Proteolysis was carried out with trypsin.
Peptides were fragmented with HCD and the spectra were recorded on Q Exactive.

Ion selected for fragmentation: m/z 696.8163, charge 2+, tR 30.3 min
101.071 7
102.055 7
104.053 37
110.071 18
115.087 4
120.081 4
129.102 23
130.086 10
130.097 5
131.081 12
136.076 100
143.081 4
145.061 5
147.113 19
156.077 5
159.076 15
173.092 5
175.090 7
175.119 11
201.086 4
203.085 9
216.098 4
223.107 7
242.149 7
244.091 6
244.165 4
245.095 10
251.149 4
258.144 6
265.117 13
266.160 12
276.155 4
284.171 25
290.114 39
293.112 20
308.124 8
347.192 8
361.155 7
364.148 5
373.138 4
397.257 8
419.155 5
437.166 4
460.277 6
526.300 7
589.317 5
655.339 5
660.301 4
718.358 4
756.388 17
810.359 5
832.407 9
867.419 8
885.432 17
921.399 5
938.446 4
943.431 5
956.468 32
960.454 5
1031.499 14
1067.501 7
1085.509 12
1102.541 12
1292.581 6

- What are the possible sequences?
  GSYEAETEELHK - high

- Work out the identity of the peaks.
  102.055 → immonium E
110.071 → immonium H
129.102 → y(1)-H2O
130.086 → y(1)-NH3
136.076 → immonium Y
145.061 → b(2)
147.113 → y(1)
173.092 → int(EA-CO)
201.086 → int(EA)
251.149 → int(LH)
265.117 → int(YE-CO)
266.160 → y(2)-H2O
284.171 → y(2)
290.114 → b(3)-H2O
293.112 → int(YE)
308.124 → b(3)
364.148 → int(YEA)
397.257 → y(3)
419.155 → b(4)-H2O
437.166 → b(4)
526.300 → y(4)
655.339 → y(5)
756.388 → y(6)
867.419 → y(7)-H2O
885.432 → y(7)
956.468 → y(8)
1067.501 → y(9)-H2O
1085.509 → y(9)

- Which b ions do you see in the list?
  b2, b3 and b4.

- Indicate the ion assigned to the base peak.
  The ion observed at m/z 136.076 is immonium Y. It represents the immonium ion of tyrosine.

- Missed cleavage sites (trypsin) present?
  Missed sites: 0.